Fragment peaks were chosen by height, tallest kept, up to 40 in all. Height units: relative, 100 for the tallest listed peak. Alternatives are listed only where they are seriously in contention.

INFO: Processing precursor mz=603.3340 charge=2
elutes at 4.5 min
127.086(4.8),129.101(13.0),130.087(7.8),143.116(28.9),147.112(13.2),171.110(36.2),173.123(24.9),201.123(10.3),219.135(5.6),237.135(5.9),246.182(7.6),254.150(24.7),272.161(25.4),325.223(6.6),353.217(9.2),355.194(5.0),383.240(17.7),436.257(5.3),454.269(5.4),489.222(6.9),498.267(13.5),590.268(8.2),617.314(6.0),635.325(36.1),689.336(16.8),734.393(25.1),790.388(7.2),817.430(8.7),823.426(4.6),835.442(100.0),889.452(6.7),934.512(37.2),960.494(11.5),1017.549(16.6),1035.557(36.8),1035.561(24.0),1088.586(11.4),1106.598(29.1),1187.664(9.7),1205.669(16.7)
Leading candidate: VATVTVHDHVK (99%)
Mods: none; Monoisotopic mass: 1204.6564 Da; Precursor error: -2.5 ppm; Backbone bonds with an ion: 10 of 10; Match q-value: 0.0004; Neutral mass: 1204.653 Da; Specificity: one end was not made by the enzyme; Residues whose order the peaks leave open: none
Annotated peaks:
127.086(4.8) [none],129.101(13.0) [y1-H2O],130.087(7.8) [y1-NH3],143.116(28.9) [a2],147.112(13.2) [y1],171.110(36.2) [b2],173.123(24.9) [none],201.123(10.3) [int TV],219.135(5.6) [none],237.135(5.9) [int VH],246.182(7.6) [y2],254.150(24.7) [b3-H2O],272.161(25.4) [b3],325.223(6.6) [none],353.217(9.2) [b4-H2O],355.194(5.0) [none],383.240(17.7) [y3],436.257(5.3) [none],454.269(5.4) [b5-H2O],489.222(6.9) [int VHDH],498.267(13.5) [y4],590.268(8.2) [none],617.314(6.0) [y5-H2O],635.325(36.1) [y5],689.336(16.8) [none],734.393(25.1) [y6],790.388(7.2) [none],817.430(8.7) [y7-H2O],823.426(4.6) [b8],835.442(100.0) [y7],889.452(6.7) [none],934.512(37.2) [y8],960.494(11.5) [b9],1017.549(16.6) [y9-H2O],1035.557(36.8) [y9],1035.561(24.0) [none],1088.586(11.4) [y10-H2O],1106.598(29.1) [y10],1187.664(9.7) [none],1205.669(16.7) [precursor]

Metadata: Proteolytic enzyme: trypsin.